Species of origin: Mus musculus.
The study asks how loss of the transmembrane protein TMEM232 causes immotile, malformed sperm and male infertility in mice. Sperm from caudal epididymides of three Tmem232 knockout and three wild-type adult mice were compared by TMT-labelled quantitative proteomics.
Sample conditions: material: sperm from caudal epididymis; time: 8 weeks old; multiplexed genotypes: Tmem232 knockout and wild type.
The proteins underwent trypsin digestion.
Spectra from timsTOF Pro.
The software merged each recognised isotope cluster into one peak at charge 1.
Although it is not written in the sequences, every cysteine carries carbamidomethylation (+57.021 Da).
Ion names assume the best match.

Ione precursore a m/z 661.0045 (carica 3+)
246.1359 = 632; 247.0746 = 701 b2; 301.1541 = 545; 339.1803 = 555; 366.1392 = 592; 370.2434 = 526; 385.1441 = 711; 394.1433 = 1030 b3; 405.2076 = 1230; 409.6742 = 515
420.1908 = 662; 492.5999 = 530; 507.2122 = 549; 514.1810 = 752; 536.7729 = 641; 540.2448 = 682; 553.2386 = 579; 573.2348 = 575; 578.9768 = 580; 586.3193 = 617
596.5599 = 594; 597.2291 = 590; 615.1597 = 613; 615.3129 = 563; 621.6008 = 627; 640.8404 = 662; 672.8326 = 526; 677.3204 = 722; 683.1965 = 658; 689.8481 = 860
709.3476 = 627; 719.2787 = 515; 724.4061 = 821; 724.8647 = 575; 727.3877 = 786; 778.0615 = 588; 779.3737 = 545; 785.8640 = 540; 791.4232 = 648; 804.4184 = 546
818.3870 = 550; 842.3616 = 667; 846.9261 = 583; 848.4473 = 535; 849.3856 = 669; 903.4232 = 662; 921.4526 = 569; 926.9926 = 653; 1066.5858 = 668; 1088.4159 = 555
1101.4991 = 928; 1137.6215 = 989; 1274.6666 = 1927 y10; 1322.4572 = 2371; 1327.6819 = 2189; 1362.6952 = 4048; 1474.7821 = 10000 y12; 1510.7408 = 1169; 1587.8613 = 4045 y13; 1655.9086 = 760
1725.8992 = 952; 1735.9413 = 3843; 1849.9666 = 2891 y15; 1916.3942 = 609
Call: MDFILSHALYCRDVLK 90%
Modifications: only the fixed ones | Backbone bonds with an ion: 5 of 15 | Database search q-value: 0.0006 | Species: Mus musculus | Measured neutral mass: 1979.992 Da | Residues the ladder does not order: L5-S6, H7-K16